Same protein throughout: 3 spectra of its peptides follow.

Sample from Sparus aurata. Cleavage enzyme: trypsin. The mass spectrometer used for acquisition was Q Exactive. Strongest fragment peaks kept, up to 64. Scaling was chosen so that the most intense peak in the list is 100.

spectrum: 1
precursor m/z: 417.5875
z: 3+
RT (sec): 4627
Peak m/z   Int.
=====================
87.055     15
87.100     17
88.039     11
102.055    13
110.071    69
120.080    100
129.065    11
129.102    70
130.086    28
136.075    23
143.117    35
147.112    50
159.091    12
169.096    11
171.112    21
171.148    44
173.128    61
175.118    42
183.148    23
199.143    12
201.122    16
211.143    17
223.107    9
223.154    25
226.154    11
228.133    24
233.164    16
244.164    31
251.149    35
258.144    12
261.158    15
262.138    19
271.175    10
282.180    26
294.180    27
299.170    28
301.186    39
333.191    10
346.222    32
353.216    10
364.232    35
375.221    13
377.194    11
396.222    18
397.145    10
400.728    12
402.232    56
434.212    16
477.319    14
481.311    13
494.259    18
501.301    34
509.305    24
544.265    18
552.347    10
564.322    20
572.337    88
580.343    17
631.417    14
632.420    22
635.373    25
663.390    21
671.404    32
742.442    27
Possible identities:
#1 AGVAPLAVAVTGPK	very high, 99%
Fragment matches: y1 = 147.112 | y2 = 244.164 | y3 = 301.186 | y4 = 402.232 | y5 = 501.301 | y6 = 572.337 | y7 = 671.404 | y8 = 742.442 | b2 = 129.065 | b3 = 228.133 | b4 = 299.170 | b5 = 396.222 | b6 = 509.305 | b7 = 580.343 | y1-H2O = 129.102 | y1-NH3 = 130.086 | y2-H2O = 226.154 | a4 = 271.175 | a6 = 481.311 | a7 = 552.347 | internal VTG = 258.144 | internal APL = 282.180 | internal APLA = 353.216

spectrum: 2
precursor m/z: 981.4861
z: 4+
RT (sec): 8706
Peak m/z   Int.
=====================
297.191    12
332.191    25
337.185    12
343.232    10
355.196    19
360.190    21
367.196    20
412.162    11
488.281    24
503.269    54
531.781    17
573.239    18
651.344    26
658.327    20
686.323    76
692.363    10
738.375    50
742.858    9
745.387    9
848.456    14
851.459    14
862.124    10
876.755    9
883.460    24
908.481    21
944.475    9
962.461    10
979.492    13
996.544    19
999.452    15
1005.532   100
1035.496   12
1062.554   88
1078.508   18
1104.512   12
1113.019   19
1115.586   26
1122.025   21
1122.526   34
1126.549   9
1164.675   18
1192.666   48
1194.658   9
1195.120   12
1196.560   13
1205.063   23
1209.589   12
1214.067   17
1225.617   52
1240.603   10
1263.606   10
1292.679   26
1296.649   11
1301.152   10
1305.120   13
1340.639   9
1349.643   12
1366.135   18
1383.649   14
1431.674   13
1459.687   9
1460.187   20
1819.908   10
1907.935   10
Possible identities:
#1 YNGTHIPESPLQFYVNHASSPSVTAYGPGLSYGVANK	very high, 99%
Fragment matches: y3 = 332.191 | y5 = 488.281 | y6 = 651.344 | y7 = 738.375 | y8 = 851.459 | y9 = 908.481 | y10 = 1005.532 | y10++ = 503.269 | y11 = 1062.554 | y11++ = 531.781 | y12 = 1225.617 | y13 = 1296.649 | b5 = 573.239 | b6 = 686.323 | b9 = 999.452 | b11 = 1209.589 | b13++ = 742.858 | b19++ = 1078.508 | b20++ = 1122.025 | b22++ = 1214.067 | b23++ = 1263.606 | b25++ = 1349.643 | b27++ = 1459.687 | y20-H2O = 1907.935 | b20-H2O++ = 1113.019 | b22-H2O++ = 1205.063 | b24-H2O++ = 1305.120 | b25-H2O++ = 1340.639 | a6 = 658.327 | internal PGLS = 355.196 | b20++ M+1 = 1122.526 | b27++ M+1 = 1460.187

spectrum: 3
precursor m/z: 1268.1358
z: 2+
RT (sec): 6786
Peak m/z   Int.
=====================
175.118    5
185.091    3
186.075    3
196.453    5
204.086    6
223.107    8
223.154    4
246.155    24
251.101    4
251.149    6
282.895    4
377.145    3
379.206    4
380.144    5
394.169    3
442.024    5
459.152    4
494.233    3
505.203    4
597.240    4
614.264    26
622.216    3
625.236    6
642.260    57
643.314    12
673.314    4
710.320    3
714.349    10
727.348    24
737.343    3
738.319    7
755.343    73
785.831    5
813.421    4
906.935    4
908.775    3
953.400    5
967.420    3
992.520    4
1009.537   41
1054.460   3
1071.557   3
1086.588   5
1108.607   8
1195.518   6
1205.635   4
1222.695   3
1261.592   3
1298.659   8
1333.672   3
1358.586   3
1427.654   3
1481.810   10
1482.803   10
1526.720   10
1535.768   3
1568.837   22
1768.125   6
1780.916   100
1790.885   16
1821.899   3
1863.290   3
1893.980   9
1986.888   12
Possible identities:
#1 FNDQHIPDSPYLVPVVAPANDAR	very high, 99%
Fragment matches: y1 = 175.118 | y2 = 246.155 | y6 = 643.314 | y7 = 714.349 | y8 = 813.421 | y10 = 1009.537 | y11 = 1108.607 | y14 = 1481.810 | y15 = 1568.837 | y17 = 1780.916 | b3 = 377.145 | b4 = 505.203 | b5 = 642.260 | b6 = 755.343 | b8 = 967.420 | b9 = 1054.460 | b12 = 1427.654 | b13 = 1526.720 | b16 = 1821.899 | y10-NH3 = 992.520 | y20-NH3++ = 1071.557 | b5-NH3 = 625.236 | b6-NH3 = 738.319 | a5 = 614.264 | a6 = 727.348 | internal SP = 185.091 | internal HI-CO = 223.154 | internal HI = 251.149 | internal QHI = 379.206 | internal DQHI = 494.233 | internal PDSPYL = 673.314 | y14 M+1 = 1482.803

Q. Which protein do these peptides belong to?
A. Filamin B (FLNB, A0A671XTP3).